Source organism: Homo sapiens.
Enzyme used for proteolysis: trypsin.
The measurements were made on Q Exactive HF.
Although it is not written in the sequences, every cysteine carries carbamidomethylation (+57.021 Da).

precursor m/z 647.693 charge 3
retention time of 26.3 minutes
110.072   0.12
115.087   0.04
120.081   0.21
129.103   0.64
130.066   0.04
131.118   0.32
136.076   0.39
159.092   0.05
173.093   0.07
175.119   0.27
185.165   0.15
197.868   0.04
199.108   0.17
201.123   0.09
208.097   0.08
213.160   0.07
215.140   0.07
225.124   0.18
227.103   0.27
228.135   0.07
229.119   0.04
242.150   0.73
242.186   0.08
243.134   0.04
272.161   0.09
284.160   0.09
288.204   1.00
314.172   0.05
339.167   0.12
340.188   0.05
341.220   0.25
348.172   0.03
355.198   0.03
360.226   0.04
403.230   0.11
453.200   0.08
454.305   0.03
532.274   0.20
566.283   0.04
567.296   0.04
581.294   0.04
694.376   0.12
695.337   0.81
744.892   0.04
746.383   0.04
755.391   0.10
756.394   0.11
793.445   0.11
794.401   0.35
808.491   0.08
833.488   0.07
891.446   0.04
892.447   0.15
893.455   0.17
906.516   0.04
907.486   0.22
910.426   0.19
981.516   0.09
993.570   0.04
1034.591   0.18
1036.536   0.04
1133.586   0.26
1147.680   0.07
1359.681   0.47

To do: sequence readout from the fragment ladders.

The precursor ion at m/z 647.693 carries charge 3+, so its neutral mass is 1940.057 Da.

The y-ion series, read from the C-terminus, with a start of 19.018 (water plus a proton):
y1 175.119: +156.101 = R
y2 288.204: +113.085 = L/I
y3 403.230: +115.026 = D
y4 532.274: +129.044 = E
y5 695.337: +163.063 = Y
y6 794.401: +99.064 = V
y7 907.486: +113.085 = L/I
y8 1036.536: +129.050 = E
y9 1133.586: +97.050 = P
y11 1359.681: +226.095 = a gap that fits E + P (order open)
Between the last y ion and the whole peptide (MH+): 581.38 = an open gap

b ladder from the N-terminus, baseline proton = 1.007:
b2 242.150: +241.143 = a gap that fits L/I + Q (order open)
b3 341.220: +99.070 = V
b4 454.305: +113.085 = L/I
b(n) 808.491: +354.186 = an open gap
b(n) 1034.591: +226.100 = a gap that fits E + P (order open)
b(n) 1147.680: +113.089 = L/I

From b 454.305, y 1359.681 and the neutral mass: 128.09 = K

These singly charged ions give only part of the sequence: [241.143 Da]VLK[226.095 Da]PELVYEDLR. I and L are not distinguished.

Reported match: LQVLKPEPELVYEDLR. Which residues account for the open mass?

LQ weighs 241.143, for the gap of 241.143.
PE weighs 226.095, for the gap of 226.095.
Calculated mass 1940.062 Da; observed 1940.057 Da.

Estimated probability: 0.99
Peak assignments: 288.204 y2; 695.337 y5; 242.150 b2; 1359.681 y11; 136.076 immonium Y; 794.401 y6; 227.103 int. PE; 175.119 y1; 1133.586 y9; 341.220 b3; 907.486 y7; 532.274 y4; 1034.591 b9; 225.124 b2-NH3; 199.108 int. PE-CO; 185.165 int. VL-CO; 339.167 y5-H2O++; 403.230 y3; 201.123 int. DL-CO; 242.186 int. LK; 808.491 b7; 453.200 int. PEPE; 213.160 int. VL; 1147.680 b10; 228.135 int. QV; 215.140 int. EL-CO; 340.188 int. PEL; 567.296 y9++; 229.119 int. DL; 243.134 int. EL; 566.283 int. PEPEL; 1036.536 y8; 454.305 b4; 348.172 y5++; 355.198 int. KPE